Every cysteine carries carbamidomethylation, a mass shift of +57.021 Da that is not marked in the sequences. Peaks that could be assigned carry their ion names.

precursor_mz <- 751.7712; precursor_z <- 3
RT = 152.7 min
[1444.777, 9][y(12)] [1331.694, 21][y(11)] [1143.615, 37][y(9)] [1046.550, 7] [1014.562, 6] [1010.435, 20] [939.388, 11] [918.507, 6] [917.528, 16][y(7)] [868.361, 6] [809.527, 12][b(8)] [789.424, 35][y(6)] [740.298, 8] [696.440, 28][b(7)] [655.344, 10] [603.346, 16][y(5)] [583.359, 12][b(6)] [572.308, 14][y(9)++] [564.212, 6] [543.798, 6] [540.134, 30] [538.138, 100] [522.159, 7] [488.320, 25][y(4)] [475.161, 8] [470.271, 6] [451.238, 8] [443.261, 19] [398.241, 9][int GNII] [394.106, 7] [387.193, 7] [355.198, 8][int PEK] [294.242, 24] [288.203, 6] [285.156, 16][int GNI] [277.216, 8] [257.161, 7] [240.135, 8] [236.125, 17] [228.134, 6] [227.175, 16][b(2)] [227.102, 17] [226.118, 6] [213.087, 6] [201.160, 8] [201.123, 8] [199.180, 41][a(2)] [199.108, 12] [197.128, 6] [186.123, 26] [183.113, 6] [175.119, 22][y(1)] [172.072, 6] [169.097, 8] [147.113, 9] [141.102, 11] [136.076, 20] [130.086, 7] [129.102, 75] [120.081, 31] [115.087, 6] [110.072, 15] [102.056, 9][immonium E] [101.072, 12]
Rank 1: LLGKGNIIISTPEKWDILSR [99%]
Elemental formula: C103H173N27O29 | Error: +1.1 ppm | Intensity explained: 35% | Bond coverage: 11 of 19 | Source protein: U5 small nuclear ribonucleoprotein 200 kDa helicase (SNRNP200, O75643) | Protein positions: 1418-1437 | Measured neutral mass: 2252.292 Da | Residues whose order the peaks leave open: G3-N6, S10-T11, P12-E13, I17-S19

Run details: Sample source (organism): Homo sapiens. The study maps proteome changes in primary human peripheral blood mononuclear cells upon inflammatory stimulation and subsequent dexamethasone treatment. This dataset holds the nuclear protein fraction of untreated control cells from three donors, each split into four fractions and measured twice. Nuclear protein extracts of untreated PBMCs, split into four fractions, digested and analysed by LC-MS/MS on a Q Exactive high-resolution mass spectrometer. Recorded for this sample: material: peripheral blood mononuclear cells; treatment: untreated control; extract: nuclear proteins; method: Q Exactive LC-MS/MS. Digestion of the proteins employed trypsin. Fragmented using HCD.